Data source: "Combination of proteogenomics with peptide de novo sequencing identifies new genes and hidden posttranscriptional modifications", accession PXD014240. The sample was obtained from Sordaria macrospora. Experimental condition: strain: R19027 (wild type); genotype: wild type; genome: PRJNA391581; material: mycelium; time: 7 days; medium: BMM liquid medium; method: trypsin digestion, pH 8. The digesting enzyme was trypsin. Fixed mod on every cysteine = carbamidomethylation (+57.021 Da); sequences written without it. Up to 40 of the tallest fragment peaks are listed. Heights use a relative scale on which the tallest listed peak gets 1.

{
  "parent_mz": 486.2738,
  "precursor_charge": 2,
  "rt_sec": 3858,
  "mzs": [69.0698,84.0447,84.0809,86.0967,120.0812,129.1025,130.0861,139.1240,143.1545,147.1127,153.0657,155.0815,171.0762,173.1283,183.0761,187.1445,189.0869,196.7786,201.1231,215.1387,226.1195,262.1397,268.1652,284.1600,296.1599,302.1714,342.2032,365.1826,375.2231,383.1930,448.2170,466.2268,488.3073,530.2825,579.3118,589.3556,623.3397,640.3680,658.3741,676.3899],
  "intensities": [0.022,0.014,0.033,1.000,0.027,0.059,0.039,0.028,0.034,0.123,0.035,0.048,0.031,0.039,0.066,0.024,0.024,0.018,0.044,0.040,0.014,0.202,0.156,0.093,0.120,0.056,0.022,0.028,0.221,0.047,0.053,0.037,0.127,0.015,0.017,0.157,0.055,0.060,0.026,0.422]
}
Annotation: imm L/I (86.0967), y6 (676.3899), y3 (375.2231), y2 (262.1397), y5 (589.3556), a3 (268.1652), y4 (488.3073), y1 (147.1127), b3 (296.1599), internal-IST-H2O (284.1600), b2 (183.0761), y1-H2O (129.1025), internal-IST (302.1714), a2 (155.0815), b4 (383.1930), internal-IS (201.1231), internal-TI (215.1387), y1-NH3 (130.0861), internal-IS-CO (173.1283), b5-H2O (466.2268), imm K-NH3 (84.0809), internal-ST-H2O (171.0762), b4-H2O (365.1826), y6-H2O (658.3741), internal-TI-CO (187.1445), internal-ST (189.0869), internal-ILD (342.2032), b6-H2O (579.3118), a1 (84.0447)
Shortlist: {"[-17.0265]-QAISTILDK": "firm, 99%"}
PTMs: cyclisation to pyroglutamate on the N-terminus
Theoretical neutral mass: 970.5335 Da
Precursor error: -0.5 ppm
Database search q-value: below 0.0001
Protein match: BRO domain-containing protein 1 (SMACR_01835, A0A8S9A5V3)
Neutral mass: 970.533 Da
Order not fixed by the main ion series: Q1-A2